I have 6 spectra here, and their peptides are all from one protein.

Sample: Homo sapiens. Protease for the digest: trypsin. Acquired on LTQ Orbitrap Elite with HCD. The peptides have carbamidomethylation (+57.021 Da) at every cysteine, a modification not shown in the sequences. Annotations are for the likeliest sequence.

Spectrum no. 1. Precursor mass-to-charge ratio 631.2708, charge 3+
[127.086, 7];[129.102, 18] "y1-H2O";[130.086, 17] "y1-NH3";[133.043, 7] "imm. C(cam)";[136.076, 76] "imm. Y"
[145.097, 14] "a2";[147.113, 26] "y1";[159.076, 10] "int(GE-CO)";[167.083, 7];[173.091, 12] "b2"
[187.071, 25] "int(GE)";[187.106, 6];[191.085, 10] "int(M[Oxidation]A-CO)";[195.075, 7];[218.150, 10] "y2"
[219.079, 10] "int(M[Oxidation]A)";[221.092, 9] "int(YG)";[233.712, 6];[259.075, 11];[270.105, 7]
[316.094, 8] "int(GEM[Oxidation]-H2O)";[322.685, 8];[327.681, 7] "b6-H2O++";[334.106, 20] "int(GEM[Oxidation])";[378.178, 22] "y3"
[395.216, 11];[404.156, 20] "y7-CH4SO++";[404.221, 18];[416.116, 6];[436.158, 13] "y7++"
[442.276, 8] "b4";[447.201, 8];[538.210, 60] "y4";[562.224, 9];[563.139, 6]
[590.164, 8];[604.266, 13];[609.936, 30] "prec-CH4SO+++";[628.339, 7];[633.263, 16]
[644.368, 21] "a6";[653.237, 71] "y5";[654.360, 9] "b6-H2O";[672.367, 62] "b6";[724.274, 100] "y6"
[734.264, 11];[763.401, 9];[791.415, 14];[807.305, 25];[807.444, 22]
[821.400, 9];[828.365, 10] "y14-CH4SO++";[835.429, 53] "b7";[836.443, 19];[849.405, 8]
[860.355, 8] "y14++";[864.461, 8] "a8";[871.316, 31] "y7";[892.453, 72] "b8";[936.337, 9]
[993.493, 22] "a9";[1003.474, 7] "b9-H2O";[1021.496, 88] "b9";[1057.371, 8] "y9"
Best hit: ATLRETYGEM[Oxidation]ADCCAK
Reliability: confident

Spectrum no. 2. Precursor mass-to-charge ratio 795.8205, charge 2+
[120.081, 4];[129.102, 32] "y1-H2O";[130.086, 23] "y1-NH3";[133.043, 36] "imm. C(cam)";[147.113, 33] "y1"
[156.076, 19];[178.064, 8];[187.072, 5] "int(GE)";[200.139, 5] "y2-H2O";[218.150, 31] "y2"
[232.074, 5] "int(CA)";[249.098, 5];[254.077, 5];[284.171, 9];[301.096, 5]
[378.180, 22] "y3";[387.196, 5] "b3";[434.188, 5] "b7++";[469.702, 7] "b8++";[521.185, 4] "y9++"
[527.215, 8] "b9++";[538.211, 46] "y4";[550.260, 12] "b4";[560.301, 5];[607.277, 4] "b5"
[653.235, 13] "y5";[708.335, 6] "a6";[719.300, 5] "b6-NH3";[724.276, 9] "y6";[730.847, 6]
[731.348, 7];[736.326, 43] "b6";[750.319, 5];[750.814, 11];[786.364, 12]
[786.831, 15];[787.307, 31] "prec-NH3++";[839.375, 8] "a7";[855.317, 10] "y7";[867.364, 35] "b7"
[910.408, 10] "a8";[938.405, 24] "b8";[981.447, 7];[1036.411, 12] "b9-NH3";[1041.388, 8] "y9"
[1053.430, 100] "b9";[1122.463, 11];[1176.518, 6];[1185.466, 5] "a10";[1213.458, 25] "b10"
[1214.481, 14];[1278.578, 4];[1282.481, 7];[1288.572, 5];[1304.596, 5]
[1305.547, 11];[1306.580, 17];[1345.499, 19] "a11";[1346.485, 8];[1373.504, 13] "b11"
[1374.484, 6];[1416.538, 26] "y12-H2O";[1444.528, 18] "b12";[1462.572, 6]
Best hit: RETYGEMADCCAK
Reliability: confident

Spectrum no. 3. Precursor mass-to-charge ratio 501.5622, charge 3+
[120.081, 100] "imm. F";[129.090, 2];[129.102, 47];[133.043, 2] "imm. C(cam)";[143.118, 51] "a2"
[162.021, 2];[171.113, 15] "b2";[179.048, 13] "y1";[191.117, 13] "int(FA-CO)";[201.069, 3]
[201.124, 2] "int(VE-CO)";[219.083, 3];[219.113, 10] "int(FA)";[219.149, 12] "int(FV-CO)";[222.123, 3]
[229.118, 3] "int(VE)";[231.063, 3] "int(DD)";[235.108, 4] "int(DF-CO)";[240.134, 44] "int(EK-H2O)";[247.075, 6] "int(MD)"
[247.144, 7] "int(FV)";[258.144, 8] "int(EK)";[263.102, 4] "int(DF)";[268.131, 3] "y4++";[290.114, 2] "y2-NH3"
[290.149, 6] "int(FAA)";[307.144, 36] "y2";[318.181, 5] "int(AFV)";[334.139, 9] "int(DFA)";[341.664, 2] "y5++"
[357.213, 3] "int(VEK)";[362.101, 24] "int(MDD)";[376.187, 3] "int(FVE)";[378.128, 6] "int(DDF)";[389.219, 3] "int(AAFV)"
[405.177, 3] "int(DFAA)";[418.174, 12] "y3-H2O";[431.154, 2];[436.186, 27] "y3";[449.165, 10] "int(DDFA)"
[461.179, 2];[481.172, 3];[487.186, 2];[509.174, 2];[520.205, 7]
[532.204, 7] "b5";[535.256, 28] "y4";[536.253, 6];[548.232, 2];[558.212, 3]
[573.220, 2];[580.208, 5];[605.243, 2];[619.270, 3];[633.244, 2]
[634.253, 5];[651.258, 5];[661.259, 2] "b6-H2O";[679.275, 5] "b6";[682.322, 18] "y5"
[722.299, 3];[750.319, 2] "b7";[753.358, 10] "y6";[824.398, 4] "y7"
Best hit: AVMDDFAAFVEKC
Reliability: confident

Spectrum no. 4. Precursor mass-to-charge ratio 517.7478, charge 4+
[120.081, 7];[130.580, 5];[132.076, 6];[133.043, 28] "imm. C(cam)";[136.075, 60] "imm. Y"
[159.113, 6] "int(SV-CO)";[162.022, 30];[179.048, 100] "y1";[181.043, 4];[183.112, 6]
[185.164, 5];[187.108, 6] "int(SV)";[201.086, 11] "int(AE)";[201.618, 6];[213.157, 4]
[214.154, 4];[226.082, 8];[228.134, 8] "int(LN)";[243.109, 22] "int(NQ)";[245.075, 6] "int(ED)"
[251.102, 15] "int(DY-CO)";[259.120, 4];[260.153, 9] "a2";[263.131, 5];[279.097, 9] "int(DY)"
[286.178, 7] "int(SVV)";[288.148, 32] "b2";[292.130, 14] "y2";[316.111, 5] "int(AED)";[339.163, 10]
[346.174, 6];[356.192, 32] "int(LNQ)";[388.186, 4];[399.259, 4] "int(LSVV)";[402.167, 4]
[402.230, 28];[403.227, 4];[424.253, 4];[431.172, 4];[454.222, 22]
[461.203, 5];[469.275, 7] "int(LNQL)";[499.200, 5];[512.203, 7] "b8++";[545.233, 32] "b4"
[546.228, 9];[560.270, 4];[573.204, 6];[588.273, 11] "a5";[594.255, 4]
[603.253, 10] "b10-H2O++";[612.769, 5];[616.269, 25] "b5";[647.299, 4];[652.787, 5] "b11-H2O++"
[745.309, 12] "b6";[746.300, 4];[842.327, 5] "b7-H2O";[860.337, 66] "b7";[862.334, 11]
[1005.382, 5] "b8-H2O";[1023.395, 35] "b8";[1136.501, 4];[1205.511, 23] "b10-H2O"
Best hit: RMPCAEDYLSVVLNQLC
Reliability: confident

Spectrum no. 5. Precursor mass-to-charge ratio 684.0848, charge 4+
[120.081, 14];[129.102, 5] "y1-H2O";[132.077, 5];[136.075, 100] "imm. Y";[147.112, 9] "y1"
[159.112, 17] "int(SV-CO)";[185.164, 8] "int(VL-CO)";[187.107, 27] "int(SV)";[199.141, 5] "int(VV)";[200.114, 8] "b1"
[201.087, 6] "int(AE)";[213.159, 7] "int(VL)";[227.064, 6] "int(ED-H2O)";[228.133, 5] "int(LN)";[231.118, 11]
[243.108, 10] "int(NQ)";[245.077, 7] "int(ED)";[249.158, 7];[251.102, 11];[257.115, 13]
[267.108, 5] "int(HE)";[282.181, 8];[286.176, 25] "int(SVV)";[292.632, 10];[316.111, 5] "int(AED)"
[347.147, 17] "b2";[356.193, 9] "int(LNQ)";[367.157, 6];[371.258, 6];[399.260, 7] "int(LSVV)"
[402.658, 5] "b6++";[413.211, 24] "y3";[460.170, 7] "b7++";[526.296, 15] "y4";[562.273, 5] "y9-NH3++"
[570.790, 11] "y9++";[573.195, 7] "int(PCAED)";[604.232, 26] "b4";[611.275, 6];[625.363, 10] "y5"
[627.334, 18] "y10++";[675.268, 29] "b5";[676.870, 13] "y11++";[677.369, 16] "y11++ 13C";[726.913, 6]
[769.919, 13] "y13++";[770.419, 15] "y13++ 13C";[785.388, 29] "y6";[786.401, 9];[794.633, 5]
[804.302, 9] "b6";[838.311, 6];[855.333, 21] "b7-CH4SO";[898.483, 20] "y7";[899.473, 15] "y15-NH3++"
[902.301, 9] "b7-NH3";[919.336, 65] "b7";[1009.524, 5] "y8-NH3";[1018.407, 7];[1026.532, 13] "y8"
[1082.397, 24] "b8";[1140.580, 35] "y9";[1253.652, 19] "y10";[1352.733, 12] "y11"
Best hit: [Carbamyl]-RM[Oxidation]PCAEDYLSVVLNQLCVLHEK
Reliability: fairly confident

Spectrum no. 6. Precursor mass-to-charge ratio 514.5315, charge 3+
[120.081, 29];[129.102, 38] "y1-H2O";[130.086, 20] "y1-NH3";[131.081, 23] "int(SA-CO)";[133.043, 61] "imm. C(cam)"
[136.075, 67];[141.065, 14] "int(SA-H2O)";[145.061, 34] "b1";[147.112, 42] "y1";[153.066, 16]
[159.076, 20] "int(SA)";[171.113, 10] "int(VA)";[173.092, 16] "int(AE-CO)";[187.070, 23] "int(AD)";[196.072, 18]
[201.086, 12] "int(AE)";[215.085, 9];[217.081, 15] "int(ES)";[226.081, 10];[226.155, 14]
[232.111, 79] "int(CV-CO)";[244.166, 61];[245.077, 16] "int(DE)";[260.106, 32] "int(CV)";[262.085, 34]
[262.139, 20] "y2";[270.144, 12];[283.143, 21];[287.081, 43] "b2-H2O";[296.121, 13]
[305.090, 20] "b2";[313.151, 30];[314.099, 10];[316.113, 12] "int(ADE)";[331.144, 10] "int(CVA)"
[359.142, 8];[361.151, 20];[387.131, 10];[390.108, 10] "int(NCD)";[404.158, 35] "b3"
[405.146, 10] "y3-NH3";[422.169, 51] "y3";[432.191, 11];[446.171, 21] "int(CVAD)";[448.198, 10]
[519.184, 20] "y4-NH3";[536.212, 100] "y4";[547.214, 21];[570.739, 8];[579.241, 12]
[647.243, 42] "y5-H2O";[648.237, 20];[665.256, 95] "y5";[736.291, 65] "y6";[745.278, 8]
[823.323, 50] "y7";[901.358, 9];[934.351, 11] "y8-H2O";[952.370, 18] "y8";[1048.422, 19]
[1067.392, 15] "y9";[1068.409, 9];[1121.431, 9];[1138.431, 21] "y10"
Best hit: [Carbamyl]-TCVADESAENCDK
Reliability: fairly confident

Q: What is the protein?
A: Albumin (ALB, P02768).

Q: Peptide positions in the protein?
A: TCVADESAENCDK (76-88), ATLRETYGEMADCCAK (102-117), RETYGEMADCCAK (105-117), RMPCAEDYLSVVLNQLC (469-485), RMPCAEDYLSVVLNQLCVLHEK (469-490), AVMDDFAAFVEKC (570-582).

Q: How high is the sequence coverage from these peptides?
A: Coverage by residue: 64 of 609 (11%).